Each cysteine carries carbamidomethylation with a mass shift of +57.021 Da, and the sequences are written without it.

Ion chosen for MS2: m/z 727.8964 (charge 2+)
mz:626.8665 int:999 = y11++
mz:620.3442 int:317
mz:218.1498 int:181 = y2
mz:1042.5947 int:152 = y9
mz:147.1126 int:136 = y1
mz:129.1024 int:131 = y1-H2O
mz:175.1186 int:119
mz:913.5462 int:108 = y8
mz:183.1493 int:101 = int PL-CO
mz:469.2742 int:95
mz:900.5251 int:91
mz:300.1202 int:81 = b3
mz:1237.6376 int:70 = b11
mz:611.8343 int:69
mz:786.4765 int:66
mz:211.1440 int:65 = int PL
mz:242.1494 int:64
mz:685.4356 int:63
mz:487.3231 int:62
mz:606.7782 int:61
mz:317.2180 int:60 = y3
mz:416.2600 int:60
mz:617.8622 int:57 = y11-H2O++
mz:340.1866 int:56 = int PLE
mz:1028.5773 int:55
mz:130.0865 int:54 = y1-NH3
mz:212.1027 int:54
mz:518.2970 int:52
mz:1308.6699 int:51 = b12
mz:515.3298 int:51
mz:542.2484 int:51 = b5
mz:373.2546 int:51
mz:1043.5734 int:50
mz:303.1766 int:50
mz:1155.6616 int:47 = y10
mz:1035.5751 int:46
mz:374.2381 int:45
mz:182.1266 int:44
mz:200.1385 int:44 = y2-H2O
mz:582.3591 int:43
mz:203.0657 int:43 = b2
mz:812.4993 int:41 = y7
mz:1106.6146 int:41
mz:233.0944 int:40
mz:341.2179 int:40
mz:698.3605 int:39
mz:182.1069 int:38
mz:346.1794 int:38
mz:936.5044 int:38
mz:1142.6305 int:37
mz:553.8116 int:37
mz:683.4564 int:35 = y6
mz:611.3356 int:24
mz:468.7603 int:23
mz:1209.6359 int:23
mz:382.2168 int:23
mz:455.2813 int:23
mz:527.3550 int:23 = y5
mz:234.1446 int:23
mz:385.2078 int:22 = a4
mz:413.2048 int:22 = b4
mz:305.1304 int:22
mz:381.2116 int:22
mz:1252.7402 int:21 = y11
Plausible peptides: {"SDPLETERPIVAK": "very strong, 99%"}
PTMs: none
Theoretical neutral mass: 1453.7777 Da
Share of listed intensity explained: 55%
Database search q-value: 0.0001
Protein's organism: Psylliodes chrysocephalus
Neutral mass: 1453.778 Da

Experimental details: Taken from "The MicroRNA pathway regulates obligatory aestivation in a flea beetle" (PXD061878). Organism of origin: Psylliodes chrysocephalus. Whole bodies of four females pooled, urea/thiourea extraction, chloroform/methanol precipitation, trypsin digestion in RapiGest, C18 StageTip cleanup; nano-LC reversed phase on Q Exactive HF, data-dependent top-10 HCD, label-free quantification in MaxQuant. The sample: material: whole body, adult females (pool of 4). The proteins were cleaved with trypsin. Frag. method: HCD.